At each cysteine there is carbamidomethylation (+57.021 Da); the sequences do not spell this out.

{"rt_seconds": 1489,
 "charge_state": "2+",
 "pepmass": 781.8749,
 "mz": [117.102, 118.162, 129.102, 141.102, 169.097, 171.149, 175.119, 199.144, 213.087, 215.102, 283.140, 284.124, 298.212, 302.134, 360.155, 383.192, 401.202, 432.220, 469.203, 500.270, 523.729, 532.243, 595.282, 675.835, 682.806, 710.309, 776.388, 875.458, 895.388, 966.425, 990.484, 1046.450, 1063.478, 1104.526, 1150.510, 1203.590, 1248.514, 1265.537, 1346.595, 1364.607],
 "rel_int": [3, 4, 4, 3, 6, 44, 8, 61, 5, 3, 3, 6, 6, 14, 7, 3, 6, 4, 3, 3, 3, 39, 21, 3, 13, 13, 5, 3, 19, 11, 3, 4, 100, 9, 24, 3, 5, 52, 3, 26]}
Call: PDFVNDVSEKEQR, probability 0.90
PTMs: none | Formula: C66H103N19O25 | Monoisotopic mass: 1561.7372 Da | Error: -1.3 ppm | Explained intensity: 9% | Taxon: Homo sapiens | Termini: one end was not made by the enzyme | Residues whose order the peaks leave open: P1-D2, S8-K10, E11-Q12
Ions assigned:
ion	m/z
y(1)	175.119
b(2)	213.087
b(3)	360.155
y(3)	432.220
y(11)²⁺	675.835
y(6)	776.388
y(7)	875.458
y(8)	990.484
y(9)	1104.526
y(10)	1203.590

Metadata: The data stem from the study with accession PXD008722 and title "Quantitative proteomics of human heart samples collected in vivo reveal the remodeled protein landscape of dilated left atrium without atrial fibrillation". Derived from Homo sapiens. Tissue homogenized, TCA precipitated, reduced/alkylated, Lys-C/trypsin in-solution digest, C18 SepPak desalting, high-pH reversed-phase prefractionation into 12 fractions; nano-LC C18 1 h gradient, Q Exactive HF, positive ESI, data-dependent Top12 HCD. Recorded for this sample: material: right atrium biopsy; clinical group: mitral valve regurgitation; fraction: 2. Digestion protease: trypsin. Fragmentation technique: HCD.